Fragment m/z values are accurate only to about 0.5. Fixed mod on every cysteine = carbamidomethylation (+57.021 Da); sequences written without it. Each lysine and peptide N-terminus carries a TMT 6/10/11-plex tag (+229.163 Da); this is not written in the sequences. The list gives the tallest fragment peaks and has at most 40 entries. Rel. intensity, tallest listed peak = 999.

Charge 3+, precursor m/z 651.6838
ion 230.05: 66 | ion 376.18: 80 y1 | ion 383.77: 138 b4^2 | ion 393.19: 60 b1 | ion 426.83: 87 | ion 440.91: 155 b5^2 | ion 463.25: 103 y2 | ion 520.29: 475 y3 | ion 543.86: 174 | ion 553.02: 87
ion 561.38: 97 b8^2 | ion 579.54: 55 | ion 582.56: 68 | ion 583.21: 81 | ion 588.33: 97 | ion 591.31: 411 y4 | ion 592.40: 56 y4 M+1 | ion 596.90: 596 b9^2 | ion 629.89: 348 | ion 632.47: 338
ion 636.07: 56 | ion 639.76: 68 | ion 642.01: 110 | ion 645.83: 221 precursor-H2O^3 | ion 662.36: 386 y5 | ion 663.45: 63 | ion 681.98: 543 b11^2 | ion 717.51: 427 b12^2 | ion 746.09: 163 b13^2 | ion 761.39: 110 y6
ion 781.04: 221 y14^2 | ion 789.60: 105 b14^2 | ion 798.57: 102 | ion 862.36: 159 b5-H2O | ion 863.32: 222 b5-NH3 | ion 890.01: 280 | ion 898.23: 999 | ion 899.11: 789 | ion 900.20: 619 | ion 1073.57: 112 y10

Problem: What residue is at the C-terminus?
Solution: Lysine [K].

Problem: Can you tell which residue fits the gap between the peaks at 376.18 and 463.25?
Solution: The observed gap, 87.07, agrees with the residue mass of serine (S), 87.03.

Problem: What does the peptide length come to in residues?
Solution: It contains 15 residues.

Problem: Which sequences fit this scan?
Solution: YCGRNPSGAVAAGSK, probability 99%

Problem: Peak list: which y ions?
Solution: y1, y2, y3, y4, y5, y6, y10 and y14.